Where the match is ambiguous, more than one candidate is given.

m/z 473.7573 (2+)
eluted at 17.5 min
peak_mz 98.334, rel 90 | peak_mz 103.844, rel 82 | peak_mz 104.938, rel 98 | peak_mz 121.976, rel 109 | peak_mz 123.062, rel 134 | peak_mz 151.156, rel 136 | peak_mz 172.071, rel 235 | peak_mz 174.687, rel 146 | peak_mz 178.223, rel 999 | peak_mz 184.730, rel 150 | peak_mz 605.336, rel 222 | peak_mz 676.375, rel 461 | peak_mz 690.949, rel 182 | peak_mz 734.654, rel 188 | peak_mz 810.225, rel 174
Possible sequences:
#1 GNVAK(gg)TSR [0.90]
Mods: a diglycine remnant of ubiquitin on K5
Molecular formula: C37H67N15O14
Matched intensity: 27%
Precursor neutral mass: 945.500 Da
Residues the ladder does not order: G1-N2, K5-R8
Fragment matches: y5 676.375, b2 172.071, y4 605.336

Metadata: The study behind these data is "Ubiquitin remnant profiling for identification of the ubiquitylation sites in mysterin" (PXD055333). Organism(s): Homo sapiens. Sample details: strain: HEK293T; material: cells; genotype: mysterin wild type overexpression; extract: K-ε-GG ubiquitin remnant peptide enrichment. The enzyme used for digestion was trypsin. Instrument and fragmentation method: Orbitrap Fusion Lumos, HCD.